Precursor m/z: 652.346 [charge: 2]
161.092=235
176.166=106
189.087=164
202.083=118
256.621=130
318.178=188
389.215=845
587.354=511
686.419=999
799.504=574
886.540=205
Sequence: TSDNSIVVVAGNK
Confidence: 99%
Mods: none | Molecular formula: C54H94N16O21 | Monoisotopic mass: 1302.6779 Da | Organism: Mus musculus | Residues whose order the peaks leave open: T1-S2, D3-N4, G11-K13
Annotation: [(318.178, "y3"), (389.215, "y4"), (587.354, "y6"), (686.419, "y7"), (799.504, "y8"), (886.540, "y9"), (189.087, "b2"), (161.092, "a2"), (202.083, "NS internal")]

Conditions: Species of origin: Mus musculus. The study examines homozygous knock-in mice carrying the myofibrillar myopathy-associated filamin C p.W2711X truncation to uncover mechanisms of sarcomeric lesion formation. Type I and type II fibers were laser-microdissected from soleus muscle of homozygous and wild-type mice and compared by label-free spectral-counting proteomics. Conditions of this sample: material: soleus muscle fiber sarcoplasm, laser-microdissected; extract: tryptic digest. Proteins were proteolysed with trypsin. MS/MS acquired on Q Exactive.